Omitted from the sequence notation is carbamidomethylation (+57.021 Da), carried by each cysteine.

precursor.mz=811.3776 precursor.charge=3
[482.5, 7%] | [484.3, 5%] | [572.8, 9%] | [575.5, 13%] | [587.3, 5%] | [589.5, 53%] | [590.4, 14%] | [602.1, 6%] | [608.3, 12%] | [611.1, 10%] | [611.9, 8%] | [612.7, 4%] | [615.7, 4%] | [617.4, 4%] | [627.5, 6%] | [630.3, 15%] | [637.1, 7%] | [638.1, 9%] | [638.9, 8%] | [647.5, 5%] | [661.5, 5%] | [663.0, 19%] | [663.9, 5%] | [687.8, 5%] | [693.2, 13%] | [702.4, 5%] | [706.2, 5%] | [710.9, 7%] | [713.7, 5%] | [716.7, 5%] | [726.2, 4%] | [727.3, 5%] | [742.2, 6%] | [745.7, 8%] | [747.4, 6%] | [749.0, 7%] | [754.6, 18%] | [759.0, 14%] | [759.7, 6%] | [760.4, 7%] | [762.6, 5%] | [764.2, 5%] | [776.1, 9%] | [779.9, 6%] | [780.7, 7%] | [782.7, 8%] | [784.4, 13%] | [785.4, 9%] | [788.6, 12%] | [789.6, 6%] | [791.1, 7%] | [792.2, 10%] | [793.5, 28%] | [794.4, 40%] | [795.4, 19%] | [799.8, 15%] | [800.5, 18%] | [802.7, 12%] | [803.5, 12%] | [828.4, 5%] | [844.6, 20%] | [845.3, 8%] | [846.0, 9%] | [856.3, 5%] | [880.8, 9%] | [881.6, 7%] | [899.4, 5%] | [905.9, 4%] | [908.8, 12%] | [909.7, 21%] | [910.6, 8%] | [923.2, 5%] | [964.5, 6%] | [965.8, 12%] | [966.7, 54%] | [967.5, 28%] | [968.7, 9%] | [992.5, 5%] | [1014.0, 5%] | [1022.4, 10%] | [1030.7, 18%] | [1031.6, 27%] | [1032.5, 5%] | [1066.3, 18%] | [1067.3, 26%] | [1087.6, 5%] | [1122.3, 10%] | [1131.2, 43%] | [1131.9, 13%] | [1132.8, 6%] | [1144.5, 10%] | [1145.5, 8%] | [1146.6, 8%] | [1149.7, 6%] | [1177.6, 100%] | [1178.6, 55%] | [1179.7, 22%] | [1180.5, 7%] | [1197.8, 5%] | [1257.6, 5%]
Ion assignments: 1144.5 y_10; 759.0 y_13²⁺ +DQ[+0.9840]K; 794.4 y_14²⁺ +A; 880.8 y_16²⁺ +AT; 1030.7 y_19²⁺ +ENG; 1066.3 y_20²⁺ +A; 845.3 b_9; 1031.6 b_11 +AD; 1032.5 b_11+i; 1145.5 y_10+i
Ranked matches:
* ATEAENGATADQ[+0.9840]KPTEMDVDLPK [45%]
* ATEAEN[+0.9840]GATADQKPTEMDVDLPK [45%]
Too few site-determining ions to place the modification firmly.
Precursor neutral mass: 2431.111 Da

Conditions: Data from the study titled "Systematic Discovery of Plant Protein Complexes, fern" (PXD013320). Species of origin: Ceratopteris richardii. Conditions of this sample: run type: fraction series; material: frond extract; extract: native extract, size exclusion chromatography. Proteins were proteolysed with trypsin. Measured on Orbitrap Fusion. The fragment scans are low resolution (about ±0.5 m/z).